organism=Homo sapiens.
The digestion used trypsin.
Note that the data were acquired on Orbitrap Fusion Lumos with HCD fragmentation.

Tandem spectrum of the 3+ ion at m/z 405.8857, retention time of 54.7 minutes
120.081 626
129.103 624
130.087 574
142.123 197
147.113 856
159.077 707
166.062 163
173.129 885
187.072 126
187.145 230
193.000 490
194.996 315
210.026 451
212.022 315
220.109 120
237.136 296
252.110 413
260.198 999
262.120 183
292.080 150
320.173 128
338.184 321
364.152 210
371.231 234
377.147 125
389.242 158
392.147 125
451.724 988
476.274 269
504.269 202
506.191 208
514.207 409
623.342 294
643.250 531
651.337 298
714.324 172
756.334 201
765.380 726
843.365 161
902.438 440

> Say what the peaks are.
immonium F (120.08), y1-H2O (129.10), y1-NH3 (130.09), y1 (147.11), a2 (187.15), internal-VH (237.14), internal-HN (252.11), y2 (260.20), internal-NF (262.12), internal-TVH-H2O (320.17), internal-TVH (338.18), y3-H2O (371.23), internal-NFD (377.15), y3 (389.24), internal-FDE (392.15), y7²⁺ (451.72), y4 (504.27), internal-NFDE (506.19), internal-HNFD (514.21), y5 (651.34), y6 (765.38), y7 (902.44)

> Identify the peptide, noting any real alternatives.
LTVHNFDELK [almost certain]

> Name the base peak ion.
The peak at m/z 260.198 comes from y2, that is, the last 2 residues (LK), charge 1+.

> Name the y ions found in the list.
y1, y2, y3, y4, y5, y6 and y7.